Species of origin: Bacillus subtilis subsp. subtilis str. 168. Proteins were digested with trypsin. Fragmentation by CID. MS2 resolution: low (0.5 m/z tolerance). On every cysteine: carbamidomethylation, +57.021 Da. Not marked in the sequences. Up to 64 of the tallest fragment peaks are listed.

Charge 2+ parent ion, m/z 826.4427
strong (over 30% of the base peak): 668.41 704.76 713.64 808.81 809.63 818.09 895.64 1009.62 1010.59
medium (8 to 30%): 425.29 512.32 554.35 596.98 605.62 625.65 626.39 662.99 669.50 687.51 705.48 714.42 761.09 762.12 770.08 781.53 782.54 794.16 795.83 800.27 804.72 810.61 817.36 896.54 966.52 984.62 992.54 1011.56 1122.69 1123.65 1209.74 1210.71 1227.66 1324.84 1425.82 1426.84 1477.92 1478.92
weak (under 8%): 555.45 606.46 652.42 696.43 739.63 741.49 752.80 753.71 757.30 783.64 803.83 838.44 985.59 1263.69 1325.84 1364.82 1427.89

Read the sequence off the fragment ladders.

Converting the precursor at m/z 826.4427 (2+) to neutral mass gives 1650.871 Da.

We read the y series from the C-terminus, starting from water plus a proton (19.018):
y(n) 554.35: +535.33 = a gap of unknown composition
y(n) 668.41: +114.06 = N
y(n) 781.53: +113.12 = L/I
y(n) 895.64: +114.11 = N
y(n) 1009.62: +113.98 = N
y(n) 1122.69: +113.07 = L/I
y(n) 1209.74: +87.05 = S
y(n) 1324.84: +115.10 = D
y(n) 1425.82: +100.98 = T
Gap between the last y ion and the whole peptide (MH+): 226.06 = perhaps E + P, or L/I + L/I (order unknown)

b ions read from the N-terminal end; the starting point is a proton (1.007):
b(n) 984.62: +983.61 = a gap of unknown composition
b(n) 1227.66: +243.04 = perhaps D + K/Q, or E + N, or G + W, or R + S (order unknown)
b(n) 1364.82: +137.16 = H
b(n) 1477.92: +113.10 = L/I
Subtract the last b ion from the whole peptide (MH+, less water): 155.95 = R

b 1227.66 plus y 554.35 differs from the neutral mass plus two protons by 129.12 = E

The steps fix <226.06>TDSLNNLNEHLR, where a mass stands for residues that they leave open. Mass does not tell L from I, so L stands for either.

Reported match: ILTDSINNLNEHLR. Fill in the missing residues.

The gap of 226.06 is IL, calculated 226.168.
Its calculated mass is 1650.869 Da, and the precursor gives 1650.871.

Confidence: 99%
Peaks accounted for:
y4 554.35
y5 668.41
y6 781.53
y7 895.64
y8 1009.62
y9 1122.69
y10 1209.74
y10²⁺ 605.62
y11 1324.84
y11²⁺ 662.99
y12 1425.82
y12²⁺ 713.64
y13²⁺ 770.08
b9 984.62
b11 1227.66
b12 1364.82
b13 1477.92
y8-NH3 992.54
y13-H2O²⁺ 761.09
b5-H2O 512.32
b9-H2O 966.52
b4-H2O or y3 425.29
prec-H2O²⁺ 817.36
y4 M+1 555.45
y5 M+1 669.50
y6 M+1 782.54
y7 M+1 896.54
b9 M+1 985.59
y8 M+1 1010.59
y9 M+1 1123.65
y11 M+1 1325.84
y12 M+1 1426.84
b13 M+1 1478.92